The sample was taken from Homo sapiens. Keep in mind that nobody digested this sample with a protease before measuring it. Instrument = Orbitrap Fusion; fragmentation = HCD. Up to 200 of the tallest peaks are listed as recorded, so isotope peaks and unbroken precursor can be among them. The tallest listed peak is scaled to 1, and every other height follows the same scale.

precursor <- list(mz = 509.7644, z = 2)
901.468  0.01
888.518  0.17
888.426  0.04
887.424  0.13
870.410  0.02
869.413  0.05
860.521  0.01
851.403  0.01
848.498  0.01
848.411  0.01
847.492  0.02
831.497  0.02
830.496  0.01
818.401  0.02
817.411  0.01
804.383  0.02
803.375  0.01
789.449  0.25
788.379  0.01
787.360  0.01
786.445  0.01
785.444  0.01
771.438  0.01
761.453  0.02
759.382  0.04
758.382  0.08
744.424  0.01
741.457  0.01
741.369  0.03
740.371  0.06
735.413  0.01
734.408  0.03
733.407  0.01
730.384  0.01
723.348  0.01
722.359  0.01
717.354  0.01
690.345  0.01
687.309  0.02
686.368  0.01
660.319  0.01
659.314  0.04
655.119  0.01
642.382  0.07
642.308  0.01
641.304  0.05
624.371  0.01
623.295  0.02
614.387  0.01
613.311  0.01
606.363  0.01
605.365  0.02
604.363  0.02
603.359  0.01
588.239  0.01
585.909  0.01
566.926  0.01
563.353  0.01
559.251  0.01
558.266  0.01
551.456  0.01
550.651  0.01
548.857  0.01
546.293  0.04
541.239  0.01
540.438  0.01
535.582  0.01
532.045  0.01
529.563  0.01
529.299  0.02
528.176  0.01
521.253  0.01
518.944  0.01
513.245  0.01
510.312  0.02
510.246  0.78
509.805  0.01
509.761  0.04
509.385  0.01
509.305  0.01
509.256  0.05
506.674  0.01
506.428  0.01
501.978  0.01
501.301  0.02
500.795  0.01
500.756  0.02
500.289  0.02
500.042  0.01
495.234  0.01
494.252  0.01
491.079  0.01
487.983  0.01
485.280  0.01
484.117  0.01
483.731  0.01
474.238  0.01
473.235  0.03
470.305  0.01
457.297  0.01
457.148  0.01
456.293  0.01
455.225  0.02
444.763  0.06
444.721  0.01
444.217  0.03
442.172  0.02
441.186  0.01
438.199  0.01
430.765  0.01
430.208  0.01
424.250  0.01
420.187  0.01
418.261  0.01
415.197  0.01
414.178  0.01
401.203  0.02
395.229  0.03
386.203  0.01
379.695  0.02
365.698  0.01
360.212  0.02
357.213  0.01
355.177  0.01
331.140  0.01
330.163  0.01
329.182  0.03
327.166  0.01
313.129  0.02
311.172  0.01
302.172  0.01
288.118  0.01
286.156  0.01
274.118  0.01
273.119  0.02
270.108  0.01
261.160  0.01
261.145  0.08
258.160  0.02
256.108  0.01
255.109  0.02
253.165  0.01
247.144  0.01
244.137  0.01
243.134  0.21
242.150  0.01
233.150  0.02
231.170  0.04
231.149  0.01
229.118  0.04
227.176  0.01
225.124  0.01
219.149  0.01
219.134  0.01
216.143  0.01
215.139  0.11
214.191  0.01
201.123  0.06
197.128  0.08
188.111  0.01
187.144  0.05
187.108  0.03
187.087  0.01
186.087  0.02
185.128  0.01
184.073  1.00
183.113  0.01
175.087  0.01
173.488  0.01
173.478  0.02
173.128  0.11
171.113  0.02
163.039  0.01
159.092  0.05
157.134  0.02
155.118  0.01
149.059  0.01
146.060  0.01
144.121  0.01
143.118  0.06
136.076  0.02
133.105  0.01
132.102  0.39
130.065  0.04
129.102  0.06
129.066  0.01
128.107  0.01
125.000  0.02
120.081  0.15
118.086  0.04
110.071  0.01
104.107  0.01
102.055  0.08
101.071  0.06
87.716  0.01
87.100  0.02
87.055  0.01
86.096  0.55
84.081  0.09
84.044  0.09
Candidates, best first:
1. SLQGSWVEL, probability 99%
Modifications: none | Molecular formula: C46H71N11O15 | Monoisotopic mass: 1017.5131 Da | Precursor error: +1.1 ppm | Explained intensity: 36% | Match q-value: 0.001 | Neutral mass: 1017.514 Da | Order taken from the database: S1-L2
What each peak is: 84.04 [E-H2O immonium], 86.10 [L/I immonium], 87.10 [L/I immonium 13C], 101.07 [Q immonium], 102.06 [E immonium], 132.10 [y1], 133.11 [y1 13C], 159.09 [W immonium], 173.13 [a2], 183.11 [b2-H2O], 201.12 [b2], 243.13 [y2-H2O], 244.14 [y2-H2O 13C], 255.11 [internal QGS-H2O], 261.15 [y2], 273.12 [internal QGS], 311.17 [b3-H2O], 313.13 [internal GSW-H2O], 329.18 [b3], 331.14 [internal GSW], 360.21 [y3], 386.20 [b4], 415.20 [internal WVE], 430.21 [internal GSWV], 455.23 [b5-H2O], 473.24 [b5], 474.24 [b5 13C], 500.76 [precursor-H2O++], 509.76 [precursor++], 546.29 [y4], 641.30 [b6-H2O], 642.31 [b6-H2O 13C], 659.31 [b6], 660.32 [b6 13C], 690.35 [y6], 730.38 [a7], 740.37 [b7-H2O], 741.37 [b7-H2O 13C], 758.38 [b7], 759.38 [b7 13C], 818.40 [y7], 869.41 [b8-H2O], 870.41 [b8-H2O 13C], 887.42 [b8], 888.43 [b8 13C]